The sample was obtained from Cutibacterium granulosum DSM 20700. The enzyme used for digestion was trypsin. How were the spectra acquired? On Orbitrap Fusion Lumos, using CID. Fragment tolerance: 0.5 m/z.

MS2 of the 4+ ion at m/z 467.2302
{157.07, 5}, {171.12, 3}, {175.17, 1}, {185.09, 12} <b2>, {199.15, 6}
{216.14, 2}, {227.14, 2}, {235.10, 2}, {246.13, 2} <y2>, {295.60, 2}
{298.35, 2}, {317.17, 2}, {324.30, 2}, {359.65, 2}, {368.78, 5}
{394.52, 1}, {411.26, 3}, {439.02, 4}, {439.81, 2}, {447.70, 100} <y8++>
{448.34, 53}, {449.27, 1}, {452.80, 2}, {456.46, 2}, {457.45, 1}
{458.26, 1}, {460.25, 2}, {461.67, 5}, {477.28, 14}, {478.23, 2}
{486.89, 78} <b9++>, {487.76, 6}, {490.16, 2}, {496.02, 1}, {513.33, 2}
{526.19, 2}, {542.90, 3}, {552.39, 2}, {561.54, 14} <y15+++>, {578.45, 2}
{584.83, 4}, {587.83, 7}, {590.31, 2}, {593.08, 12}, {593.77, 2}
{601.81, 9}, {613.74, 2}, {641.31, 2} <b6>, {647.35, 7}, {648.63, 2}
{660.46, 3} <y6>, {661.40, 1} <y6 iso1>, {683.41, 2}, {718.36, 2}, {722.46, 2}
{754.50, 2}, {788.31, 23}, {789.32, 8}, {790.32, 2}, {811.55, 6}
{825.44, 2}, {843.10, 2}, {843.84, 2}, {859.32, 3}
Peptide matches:
1. LAFDGHESDPHFGPLAR: 99%
PTMs: none
Precursor error: +3.2 ppm
Share of listed intensity explained: 46%
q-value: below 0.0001
Residues the ladder does not order: L1-A2, F3-H6, E7-D9, P10-H11, F12-L15, A16-R17